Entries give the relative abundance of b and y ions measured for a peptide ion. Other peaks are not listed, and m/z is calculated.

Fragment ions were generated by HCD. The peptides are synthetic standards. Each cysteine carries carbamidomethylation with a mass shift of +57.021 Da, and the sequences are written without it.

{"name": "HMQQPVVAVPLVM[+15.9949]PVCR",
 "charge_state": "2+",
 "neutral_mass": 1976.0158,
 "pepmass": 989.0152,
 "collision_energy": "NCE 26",
 "ms2": [[1580.8651, 70, "y14"], [1452.8065, 480, "y13"], [1256.6853, 90, "y11"], [1157.6169, 330, "y10"], [1087.5717, 70, "b10"], [1086.5798, 200, "y9"], [990.5189, 959, "b9"], [987.5114, 939, "y8"], [891.4506, 270, "b8"], [820.4134, 280, "b7"], [721.3450, 100, "b6"], [678.3062, 160, "y5"], [531.2708, 180, "y4"], [525.2238, 999, "b4"], [397.1653, 280, "b3"], [269.1067, 440, "b2"]]}

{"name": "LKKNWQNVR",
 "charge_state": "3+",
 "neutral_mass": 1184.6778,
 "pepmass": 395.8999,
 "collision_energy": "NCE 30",
 "ms2": [[944.5061, 120, "y7"], [816.4111, 569, "y6"], [702.3682, 200, "y5"], [536.8041, 999, "y8(2+)"], [516.2889, 280, "y4"], [472.7567, 689, "y7(2+)"], [388.2303, 460, "y3"], [351.6877, 80, "y5(2+)"], [335.7054, 50, "b5(2+)"], [274.1874, 90, "y2"], [175.1190, 200, "y1"]]}

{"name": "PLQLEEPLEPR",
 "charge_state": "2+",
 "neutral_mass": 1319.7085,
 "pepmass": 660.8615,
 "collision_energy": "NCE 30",
 "ms2": [[1223.6631, 160, "y10"], [1110.5790, 699, "y9"], [1049.5514, 70, "b9"], [982.5204, 999, "y8"], [920.5088, 30, "b8"], [869.4363, 879, "y7"], [740.3937, 519, "y6"], [710.3719, 140, "b6"], [611.3511, 859, "y5"], [581.3293, 150, "b5"], [555.7931, 70, "y9(2+)"], [514.2984, 20, "y4"], [452.2867, 170, "b4"], [401.2143, 70, "y3"], [339.2027, 859, "b3"], [306.1792, 60, "y5(2+)"], [272.1717, 629, "y2"], [211.1441, 440, "b2"], [175.1190, 20, "y1"]]}

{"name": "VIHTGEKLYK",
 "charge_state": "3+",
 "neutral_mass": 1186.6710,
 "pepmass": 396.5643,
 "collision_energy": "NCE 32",
 "ms2": [[975.5258, 23, "y8"], [838.4669, 539, "y7"], [765.4254, 23, "b7"], [737.4192, 287, "y6"], [680.3978, 34, "y5"], [637.3304, 46, "b6"], [551.3552, 149, "y4"], [544.8086, 103, "y9(2+)"], [508.2878, 34, "b5"], [488.2665, 999, "y8(2+)"], [451.2664, 34, "b4"], [423.2602, 413, "y3"], [419.7371, 161, "y7(2+)"], [369.2133, 69, "y6(2+)"], [350.2187, 207, "b3"], [310.1761, 976, "y2"], [276.1812, 34, "y4(2+)"], [213.1598, 161, "b2"], [147.1128, 919, "y1"]]}

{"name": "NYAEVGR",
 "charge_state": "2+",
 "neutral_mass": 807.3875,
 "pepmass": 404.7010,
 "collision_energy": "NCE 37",
 "ms2": [[694.3519, 80, "y6"], [531.2885, 999, "y5"], [460.2514, 599, "y4"], [349.1506, 40, "b3"], [331.2088, 659, "y3"], [278.1135, 80, "b2"], [232.1404, 290, "y2"], [175.1190, 360, "y1"]]}